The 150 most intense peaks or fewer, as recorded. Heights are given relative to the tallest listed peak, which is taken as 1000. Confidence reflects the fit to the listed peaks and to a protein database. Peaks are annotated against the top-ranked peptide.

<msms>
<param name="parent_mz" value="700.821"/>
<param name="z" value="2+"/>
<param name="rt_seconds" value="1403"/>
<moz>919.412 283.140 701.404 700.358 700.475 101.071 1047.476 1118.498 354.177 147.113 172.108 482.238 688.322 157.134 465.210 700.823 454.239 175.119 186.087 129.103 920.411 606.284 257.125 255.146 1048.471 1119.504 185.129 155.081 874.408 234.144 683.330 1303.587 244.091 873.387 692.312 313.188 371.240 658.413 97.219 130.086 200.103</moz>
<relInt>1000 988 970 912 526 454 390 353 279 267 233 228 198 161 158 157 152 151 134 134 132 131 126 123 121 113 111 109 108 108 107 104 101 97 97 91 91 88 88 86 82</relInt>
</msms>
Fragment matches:
* 147.113 = y1 +K
* 234.144 = y2 +S
* 606.284 = y5 +EGW
* 919.412 = y8 +PSE
* 1047.476 = y10 +GA
* 1118.498 = y11 +A
* 1303.587 = y13 +GQ
* 155.081 = b2 +PG
* 283.140 = b3 +Q
* 354.177 = b4 +A
* 482.238 = b6 +GA
* 129.103 = y1-H2O
* 130.086 = y1-NH3
* 465.210 = b6-NH3
* 255.146 = a3
* 454.239 = a6
* 692.312 = precursor-NH3++
* 700.823 = precursor++
* 172.108 = internal-QA-CO
* 186.087 = internal-GQ
* 200.103 = internal-QA
* 257.125 = internal-GQA
* 101.071 = imm(Q)
* 920.411 = y8 isotope
* 1048.471 = y10 isotope
* 1119.504 = y11 isotope
First choice: PGQAGAPSEEGWSK (0.90)
Formula: C60H89N17O22
Matched intensity: 62%
Protein match: WGR domain protein (MXAN_5849, Q1D037)
Protein positions: 231-244
Precursor neutral mass: 1399.627 Da
Stretches of unproven order: G5-A6, P7-E9, E10-W12

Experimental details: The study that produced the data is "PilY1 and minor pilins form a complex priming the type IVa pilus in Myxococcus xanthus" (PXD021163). Derived from Myxococcus xanthus DK 1622. Proteins were digested with trypsin. Instrument for these spectra: Q Exactive.